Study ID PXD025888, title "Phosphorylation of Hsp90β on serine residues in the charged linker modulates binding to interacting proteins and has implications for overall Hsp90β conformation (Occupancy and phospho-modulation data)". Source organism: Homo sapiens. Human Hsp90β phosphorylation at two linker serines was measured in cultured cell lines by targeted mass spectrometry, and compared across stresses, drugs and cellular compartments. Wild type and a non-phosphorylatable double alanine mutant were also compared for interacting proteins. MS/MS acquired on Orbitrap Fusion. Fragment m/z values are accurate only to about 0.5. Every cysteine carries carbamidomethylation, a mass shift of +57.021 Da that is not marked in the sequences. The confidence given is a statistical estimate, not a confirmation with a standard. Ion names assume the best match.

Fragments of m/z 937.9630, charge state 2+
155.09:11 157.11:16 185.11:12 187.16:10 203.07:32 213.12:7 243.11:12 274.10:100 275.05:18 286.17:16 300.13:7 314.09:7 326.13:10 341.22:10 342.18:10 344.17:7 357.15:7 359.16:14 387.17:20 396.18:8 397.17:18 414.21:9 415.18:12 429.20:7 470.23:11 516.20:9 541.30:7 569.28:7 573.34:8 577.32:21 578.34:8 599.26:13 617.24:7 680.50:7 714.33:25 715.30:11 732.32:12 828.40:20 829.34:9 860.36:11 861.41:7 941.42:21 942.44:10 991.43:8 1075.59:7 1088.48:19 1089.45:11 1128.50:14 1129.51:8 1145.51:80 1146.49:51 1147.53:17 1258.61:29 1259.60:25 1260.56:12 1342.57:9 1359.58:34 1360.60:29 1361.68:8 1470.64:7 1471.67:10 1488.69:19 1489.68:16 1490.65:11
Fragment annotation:
155.09  y1
286.17  y2
414.21  y3
577.32  y4
714.33  y5
828.40  y6
941.42  y7
1088.48  y8
1145.51  y9
573.34  y9^2+
1258.61  y10
1359.58  y11
680.50  y11^2+
1488.69  y12
203.07  b2
274.10  b3
387.17  b4
516.20  b5
617.24  b6
396.18  y3-H2O
397.17  y3-NH3
1128.50  y9-NH3
1470.64  y12-H2O
1471.67  y12-NH3
185.11  b2-H2O
599.26  b6-H2O
359.16  a4
578.34  y4 M+1
715.30  y5 M+1
829.34  y6 M+1
942.44  y7 M+1
1089.45  y8 M+1
1129.51  y9-NH3 M+1
1146.49  y9 M+1
1259.60  y10 M+1
1360.60  y11 M+1
1489.68  y12 M+1
ID: SDALETLGFLNHYQMK(+8)
Confidence: almost certain
PTMs: a heavy SILAC label on K16
Chemical formula: C77[13C]6H127N19[15N]2O26S
Monoisotopic mass: 1873.9124 Da
Error: -0.5 ppm
Matched intensity: 74%
Bond coverage: 14 of 15
From protein: Heterogeneous nuclear ribonucleoprotein L (HNRNPL, P14866)
Position in protein: 553-568
Observed mass: 1873.911 Da
Stretches of unproven order: S1-D2